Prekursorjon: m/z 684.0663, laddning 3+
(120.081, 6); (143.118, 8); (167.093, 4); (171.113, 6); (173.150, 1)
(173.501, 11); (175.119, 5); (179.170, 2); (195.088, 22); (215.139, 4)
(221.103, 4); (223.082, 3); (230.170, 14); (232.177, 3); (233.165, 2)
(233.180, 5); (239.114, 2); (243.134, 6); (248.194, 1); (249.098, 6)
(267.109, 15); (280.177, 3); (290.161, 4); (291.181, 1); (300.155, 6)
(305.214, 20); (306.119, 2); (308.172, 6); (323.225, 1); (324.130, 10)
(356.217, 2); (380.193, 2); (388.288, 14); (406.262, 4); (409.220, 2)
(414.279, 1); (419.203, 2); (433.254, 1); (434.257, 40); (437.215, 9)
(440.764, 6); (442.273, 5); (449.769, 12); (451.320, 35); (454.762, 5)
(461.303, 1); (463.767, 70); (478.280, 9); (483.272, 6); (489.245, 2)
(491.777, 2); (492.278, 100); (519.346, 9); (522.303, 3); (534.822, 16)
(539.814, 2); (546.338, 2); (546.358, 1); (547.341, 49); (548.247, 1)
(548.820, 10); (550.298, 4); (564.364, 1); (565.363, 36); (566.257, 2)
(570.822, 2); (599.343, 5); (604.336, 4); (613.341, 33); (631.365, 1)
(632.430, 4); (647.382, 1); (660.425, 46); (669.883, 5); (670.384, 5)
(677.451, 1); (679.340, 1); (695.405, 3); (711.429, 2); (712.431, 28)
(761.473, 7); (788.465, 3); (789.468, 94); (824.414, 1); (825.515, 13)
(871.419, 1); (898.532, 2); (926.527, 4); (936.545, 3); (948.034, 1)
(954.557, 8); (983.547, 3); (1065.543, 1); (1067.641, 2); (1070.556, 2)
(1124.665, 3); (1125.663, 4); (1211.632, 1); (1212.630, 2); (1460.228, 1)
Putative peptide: (tmtpro)-EIIEHGIELFNK(tmtpro) (prob. 99%)
Mods: a TMTpro tag on the N-terminus and a TMTpro tag on K12 | Molecular formula: C82[13C]14H154N18[15N]4O26 | Matched intensity: 81% | Bond coverage: 11 of 11 | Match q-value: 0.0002 | Measured neutral mass: 2049.177 Da | Order taken from the database: none
Peak labels: 120.081: imm. F; 143.118: int. GI-CO; 167.093: int. HG-CO; 171.113: int. GI; 195.088: int. HG; 215.139: int. IE-CO; 239.114: int. EH-CO; 243.134: int. IE; 249.098: int. EH-H2O; 267.109: int. EH; 300.155: int. GIE; 305.214: intact tag; 306.119: int. EHG-H2O; 308.172: int. HGI; 324.130: int. EHG; 356.217: int. IIE; 380.193: int. IEH; 406.262: a1; 434.257: b1; 437.215: int. IEHG; 451.320: y1; 454.762: b5-H2O++; 463.767: b5++; 483.272: b6-H2O++; 492.278: b6++; 519.346: a2; 539.814: b7-H2O++; 547.341: b2; 548.820: b7++; 565.363: y2; 604.336: b8-H2O++; 613.341: b8++; 631.365: y8++; 632.430: a3; 660.425: b3; 669.883: b9++; 670.384: b9++ M+1; 695.405: y3-NH3; 712.431: y3; 761.473: a4; 789.468: b4; 825.515: y4; 898.532: a5; 926.527: b5; 936.545: y5-H2O; 954.557: y5; 983.547: b6; 1067.641: y6; 1124.665: y7; 1125.663: y7 M+1

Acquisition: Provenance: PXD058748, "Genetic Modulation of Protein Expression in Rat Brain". The sample under study is from Rattus norvegicus. Sample conditions: material: whole brain. The sample was digested using trypsin. Acquisition: HCD on Orbitrap Fusion.